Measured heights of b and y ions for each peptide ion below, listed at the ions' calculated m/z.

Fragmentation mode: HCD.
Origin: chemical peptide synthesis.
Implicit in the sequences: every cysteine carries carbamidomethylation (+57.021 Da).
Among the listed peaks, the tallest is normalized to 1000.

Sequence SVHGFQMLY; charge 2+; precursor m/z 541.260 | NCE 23
182.081 729 "y1"
295.165 346 "y2"
328.661 16 "b6++"
394.181 273 "b7++"
426.206 41 "y3"
450.723 397 "b8++"
528.257 26 "b5"
656.315 151 "b6"
787.356 1000 "b7"
900.440 790 "b8"

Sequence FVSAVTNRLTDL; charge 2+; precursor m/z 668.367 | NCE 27
132.102 33 "y1"
247.144 492 "b2"
334.176 144 "b3"
348.177 63 "y3"
405.213 157 "b4"
416.730 3 "y7++"
438.240 22 "b8++"
461.261 14 "y4"
466.264 30 "y8++"
494.782 11 "b9++"
501.783 4 "y9++"
504.282 67 "b5"
545.299 54 "y10++"
545.306 54 "b10++"
594.833 9 "y11++"
602.820 37 "b11++"
605.329 12 "b6"
617.362 29 "y5"
719.372 7 "b7"
731.405 108 "y6"
832.452 490 "y7"
875.473 37 "b8"
931.521 262 "y8"
988.557 78 "b9"
1002.558 145 "y9"
1089.590 1000 "y10"
1089.605 1000 "b10"
1188.658 27 "y11"
1204.632 18 "b11"

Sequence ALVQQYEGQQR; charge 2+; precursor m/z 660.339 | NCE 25
175.119 133 "y1"
185.128 931 "b2"
284.197 477 "b3"
303.178 183 "y2"
309.154 3 "y5++"
390.685 46 "y6++"
412.255 245 "b4"
431.236 89 "y3"
454.715 57 "y7++"
488.258 717 "y4"
518.744 600 "y8++"
540.314 257 "b5"
568.278 694 "y9++"
617.300 675 "y5"
624.820 65 "y10++"
703.377 125 "b6"
780.363 1000 "y6"
832.420 88 "b7"
889.441 12 "b8"
908.422 953 "y7"
1017.500 31 "b9"
1036.481 745 "y8"
1135.549 202 "y9"
1145.559 27 "b10"

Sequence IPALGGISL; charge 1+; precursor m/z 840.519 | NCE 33
132.102 6 "y1"
211.144 225 "b2"
219.134 124 "y2"
282.181 1000 "b3"
332.218 21 "y3"
395.265 176 "b4"
446.261 32 "y5"
452.287 78 "b5"
509.308 871 "b6"
559.345 74 "y6"
622.392 238 "b7"
630.382 11 "y7"
709.424 123 "b8"
727.435 369 "y8"

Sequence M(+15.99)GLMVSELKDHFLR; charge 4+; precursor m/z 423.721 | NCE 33
175.119 408 "y1"
205.064 134 "b2"
218.139 49 "y3++"
286.669 105 "y4++"
288.203 287 "y2"
318.148 496 "b3"
344.182 56 "y5++"
353.198 110 "y8+++"
382.208 78 "y9+++"
408.230 349 "y6++"
435.271 372 "y3"
449.189 76 "b4"
464.772 1000 "y7++"
529.293 219 "y8++"
572.330 655 "y4"
572.809 906 "y9++"
622.343 360 "y10++"
687.357 674 "y5"
687.864 129 "y11++"
815.452 305 "y6"

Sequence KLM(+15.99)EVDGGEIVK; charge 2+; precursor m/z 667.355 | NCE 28
147.113 1000 "y1"
242.186 317 "b2"
246.181 923 "y2"
359.265 314 "y3"
389.222 159 "b3"
423.705 29 "b8++"
488.226 145 "b9++"
488.308 33 "y4"
518.264 125 "b4"
544.768 95 "b10++"
546.766 190 "y10++"
594.302 75 "b11++"
602.351 789 "y6"
603.308 255 "y11++"
617.333 258 "b5"
717.378 544 "y7"
732.360 483 "b6"
789.381 31 "b7"
816.446 326 "y8"
846.403 76 "b8"
945.489 391 "y9"
975.445 857 "b9"
1088.529 716 "b10"
1092.524 483 "y10"
1187.598 389 "b11"
1205.608 338 "y11"

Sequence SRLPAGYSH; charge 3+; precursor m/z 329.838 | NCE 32
156.077 777 "y1"
203.590 11 "y3++"
243.109 374 "y2"
244.140 774 "b2"
316.145 7 "y6++"
357.224 1000 "b3"
406.172 44 "y3"
463.194 121 "y4"
525.314 9 "b5"
534.231 66 "y5"
582.336 15 "b6"

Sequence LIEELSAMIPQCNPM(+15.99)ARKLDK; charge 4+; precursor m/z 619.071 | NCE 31
147.113 46 "y1"
227.175 61 "b2"
262.140 10 "y2"
375.224 8 "y3"
485.261 45 "b4"
491.915 394 "y12+++"
529.610 16 "y13+++"
598.345 27 "b5"
624.813 74 "y10++"
685.377 34 "b6"
688.842 46 "y11++"
737.369 1000 "y12++"
756.414 108 "b7"
793.911 68 "y13++"
859.431 31 "y14++"
887.454 74 "b8"
894.950 15 "y15++"
938.466 38 "y16++"
974.545 17 "y8"
1248.619 19 "y10"

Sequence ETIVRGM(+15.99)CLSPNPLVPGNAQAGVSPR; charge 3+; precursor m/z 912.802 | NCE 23
175.119 78 "y1"
359.204 71 "y3"
527.275 385 "y11++"
576.810 70 "y12++"
582.281 46 "b10++"
681.878 75 "y14++"
687.829 95 "b12++"
736.355 137 "b13++"
787.426 103 "y16++"
792.897 157 "b14++"
842.431 368 "b15++"
1053.544 1000 "y11"
1076.523 61 "b9"
1152.612 103 "y12"
1163.555 183 "b10"
1374.650 114 "b12"

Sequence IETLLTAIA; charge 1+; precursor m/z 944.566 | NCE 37
203.139 63 "y2"
243.134 704 "b2"
344.182 1000 "b3"
457.266 167 "b4"
570.350 24 "b5"
671.397 12 "b6"
742.435 22 "b7"

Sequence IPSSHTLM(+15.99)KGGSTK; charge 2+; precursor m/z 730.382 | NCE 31
147.113 41 "y1"
211.144 97 "b2"
248.160 63 "y2"
298.176 29 "b3"
385.208 59 "b4"
392.214 29 "y4"
449.235 90 "y5"
522.267 88 "b5"
538.282 84 "y10++"
577.330 59 "y6"
581.798 100 "y11++"
623.315 58 "b6"
625.314 79 "y12++"
657.330 68 "b13++"
673.840 1000 "y13++"
724.366 62 "y7"
736.399 50 "b7"
837.450 75 "y8"
883.434 32 "b8"
938.498 136 "y9"
1011.529 85 "b9"
1075.556 53 "y10"
1162.589 28 "y11"
1249.620 180 "y12"
1346.673 37 "y13"